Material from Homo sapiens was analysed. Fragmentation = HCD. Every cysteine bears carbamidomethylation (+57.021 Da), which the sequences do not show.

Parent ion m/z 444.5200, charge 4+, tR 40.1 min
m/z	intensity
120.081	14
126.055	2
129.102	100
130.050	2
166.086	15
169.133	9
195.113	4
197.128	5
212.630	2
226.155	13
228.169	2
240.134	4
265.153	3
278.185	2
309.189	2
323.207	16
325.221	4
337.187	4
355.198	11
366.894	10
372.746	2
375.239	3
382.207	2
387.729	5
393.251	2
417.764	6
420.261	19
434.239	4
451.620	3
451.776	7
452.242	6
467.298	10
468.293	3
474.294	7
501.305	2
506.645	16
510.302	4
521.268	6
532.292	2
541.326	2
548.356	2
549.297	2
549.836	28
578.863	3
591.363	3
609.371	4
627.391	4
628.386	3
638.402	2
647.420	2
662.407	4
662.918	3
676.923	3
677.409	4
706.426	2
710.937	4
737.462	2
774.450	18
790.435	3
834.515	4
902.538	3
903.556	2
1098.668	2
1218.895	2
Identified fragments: y1 +F at 166.086, y2 +V at 265.153, y3 +K at 393.251, y3^2 at 197.128, y8 at 902.538, y8^2 at 451.776, y12^2 at 662.407, y13^2 +P at 710.937, y13^3 at 474.294, y14^3 +P at 506.645, b1 +[Acetyl]-S at 130.050, b3 +KP at 355.198, b5 +PP at 549.297, b7 +KP at 774.450, b7^2 at 387.729, b9^2 +VK at 501.305, b10 +P at 1098.668, b10^2 at 549.836, b10^3 at 366.894, y3-H2O at 375.239, b2-H2O at 240.134, b3-H2O at 337.187, b4-H2O at 434.239, b10-NH3^2 at 541.326, int PP at 195.113, int KP at 226.155, int VK at 228.169, int KPP at 323.207, int KPV at 325.221, int PGQV at 382.207, int KPPP at 420.261, int PGQVK at 510.302, int PGQVKV at 609.371, int PPKPVK at 647.420, Imm-F at 120.081
First choice: [Acetyl]-SKPPPKPVKPGQVKVF
Match probability: 99%
Competing matches: none
Modifications: acetylation on the N-terminus
From protein: Osteoclast-stimulating factor 1 (OSTF1, Q92882)
Protein's organism: Homo sapiens